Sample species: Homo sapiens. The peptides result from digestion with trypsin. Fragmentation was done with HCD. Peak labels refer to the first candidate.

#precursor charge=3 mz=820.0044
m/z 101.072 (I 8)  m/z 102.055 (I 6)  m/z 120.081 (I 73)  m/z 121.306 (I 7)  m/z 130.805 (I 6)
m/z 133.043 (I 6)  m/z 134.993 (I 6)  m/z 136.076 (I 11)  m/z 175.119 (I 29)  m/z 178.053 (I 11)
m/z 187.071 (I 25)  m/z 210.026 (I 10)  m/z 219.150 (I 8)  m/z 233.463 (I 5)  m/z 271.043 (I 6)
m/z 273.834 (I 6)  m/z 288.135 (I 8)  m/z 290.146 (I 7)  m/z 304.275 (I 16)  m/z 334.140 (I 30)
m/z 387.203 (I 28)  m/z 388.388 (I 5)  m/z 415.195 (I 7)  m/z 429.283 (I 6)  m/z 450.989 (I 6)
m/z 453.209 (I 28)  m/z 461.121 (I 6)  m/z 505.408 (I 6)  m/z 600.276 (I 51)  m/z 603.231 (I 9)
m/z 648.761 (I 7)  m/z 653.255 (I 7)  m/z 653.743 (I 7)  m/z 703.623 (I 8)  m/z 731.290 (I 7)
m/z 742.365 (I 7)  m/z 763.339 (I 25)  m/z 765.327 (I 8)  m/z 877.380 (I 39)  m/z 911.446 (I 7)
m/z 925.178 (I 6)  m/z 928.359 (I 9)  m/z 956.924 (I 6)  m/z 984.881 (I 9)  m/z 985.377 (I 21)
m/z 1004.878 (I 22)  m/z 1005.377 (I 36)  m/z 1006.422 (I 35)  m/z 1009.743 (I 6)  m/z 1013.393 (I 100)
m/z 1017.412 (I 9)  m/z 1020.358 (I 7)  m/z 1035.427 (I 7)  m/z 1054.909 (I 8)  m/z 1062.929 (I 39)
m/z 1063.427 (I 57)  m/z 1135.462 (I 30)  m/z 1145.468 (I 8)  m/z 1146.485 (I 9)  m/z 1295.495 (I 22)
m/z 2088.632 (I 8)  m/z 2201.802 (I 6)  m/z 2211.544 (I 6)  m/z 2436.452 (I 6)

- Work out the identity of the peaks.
  175.119 [y1], 290.146 [y2], 453.209 [y3], 600.276 [y4], 763.339 [y5], 877.380 [y6], 1006.422 [y7], 1135.462 [y8], 1295.495 [y9], 984.881 [y14^2], 1013.393 [y15^2], 1062.929 [y16^2], 187.071 [b2], 334.140 [b3], 1035.427 [b9], 1004.878 [y15-NH3^2], 415.195 [b4-H2O], 742.365 [b7-H2O], 1017.412 [b9-H2O], 1145.468 [b10-H2O], 653.255 [b11-H2O^2], 653.743 [b11-NH3^2], 102.055 [a1], 101.072 [Q immonium], 120.081 [F immonium], 133.043 [C(cam) immonium], 136.076 [Y immonium], 1005.377 [y15-NH3^2 M+1], 1063.427 [y16^2 M+1]

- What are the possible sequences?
  EGFVGNRC[Carbamidomethyl]DQC[Carbamidomethyl]EENYFYN[Deamidated]R (99%)

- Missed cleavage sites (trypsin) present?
  1 skipped, after R7.

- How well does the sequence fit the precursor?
  Calculation gives m/z 819.9989, hence an error of +6.7 ppm.

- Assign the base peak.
  Peak at m/z 1013.393, assigned y15^2: the last 15 residues (GNRCDQCEENYFYNR), charge 2+.